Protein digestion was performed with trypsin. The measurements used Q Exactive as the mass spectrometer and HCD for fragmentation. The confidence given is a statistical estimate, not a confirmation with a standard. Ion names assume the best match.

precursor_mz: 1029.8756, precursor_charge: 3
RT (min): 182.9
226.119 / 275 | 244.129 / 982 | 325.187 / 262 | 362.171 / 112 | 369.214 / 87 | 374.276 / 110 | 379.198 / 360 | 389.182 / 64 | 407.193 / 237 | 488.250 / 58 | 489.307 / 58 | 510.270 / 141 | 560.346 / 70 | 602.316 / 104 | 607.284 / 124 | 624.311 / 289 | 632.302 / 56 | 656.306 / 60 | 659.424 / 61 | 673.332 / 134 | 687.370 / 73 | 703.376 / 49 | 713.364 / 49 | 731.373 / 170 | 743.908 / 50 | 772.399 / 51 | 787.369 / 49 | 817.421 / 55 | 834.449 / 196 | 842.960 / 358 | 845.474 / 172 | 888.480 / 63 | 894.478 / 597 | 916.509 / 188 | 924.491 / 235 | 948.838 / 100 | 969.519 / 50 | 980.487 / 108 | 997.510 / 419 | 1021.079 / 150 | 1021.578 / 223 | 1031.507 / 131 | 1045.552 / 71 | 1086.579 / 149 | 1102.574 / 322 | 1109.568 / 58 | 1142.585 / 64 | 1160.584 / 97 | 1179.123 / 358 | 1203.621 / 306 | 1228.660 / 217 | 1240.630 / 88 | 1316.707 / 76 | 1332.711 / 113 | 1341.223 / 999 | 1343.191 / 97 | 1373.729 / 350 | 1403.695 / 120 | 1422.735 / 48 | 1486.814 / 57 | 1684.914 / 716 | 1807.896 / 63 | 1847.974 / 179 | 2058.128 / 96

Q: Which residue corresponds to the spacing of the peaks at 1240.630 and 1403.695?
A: The spacing comes out at 163.065. That corresponds to tyrosine (Y), residue mass 163.063.

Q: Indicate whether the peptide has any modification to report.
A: No modifications to list.

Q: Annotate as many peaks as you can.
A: 226.119 -> b_3-H2O | 244.129 -> b_3 | 325.187 -> PQV internal | 362.171 -> YPT internal | 369.214 -> PTLG internal | 374.276 -> y_3 | 379.198 -> a_4 | 389.182 -> b_4-H2O | 407.193 -> b_4 | 488.250 -> YPQV internal | 489.307 -> y_4 | 510.270 -> PQVGQ internal | 560.346 -> y_5 | 602.316 -> y_12^2 | 624.311 -> PQVGQN internal | 632.302 -> b_6 | 687.370 -> y_14^2 | 703.376 -> a_7 | 713.364 -> b_7-H2O | 731.373 -> b_7 | 743.908 -> y_15^2 | 834.449 -> y_17-NH3^2 | 842.960 -> y_17^2 | 845.474 -> y_8 | 916.509 -> y_9 | 924.491 -> y_18^2 | 948.838 -> y_27^3 | 1045.552 -> y_10 | 1086.579 -> y_21^2 | 1102.574 -> y_11 | 1179.123 -> y_23^2 | 1203.621 -> y_12 | 1228.660 -> y_24^2 | 1240.630 -> b_12 | 1316.707 -> y_13 | 1341.223 -> y_26^2 | 1373.729 -> y_14 | 1403.695 -> b_13 | 1422.735 -> y_27^2 | 1486.814 -> y_15 | 1684.914 -> y_17 | 1847.974 -> y_18 | 2058.128 -> y_20

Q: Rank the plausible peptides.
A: TAAYPQVGQNPIYPTLGLTGEAGEVADKVK (confidence 0.99)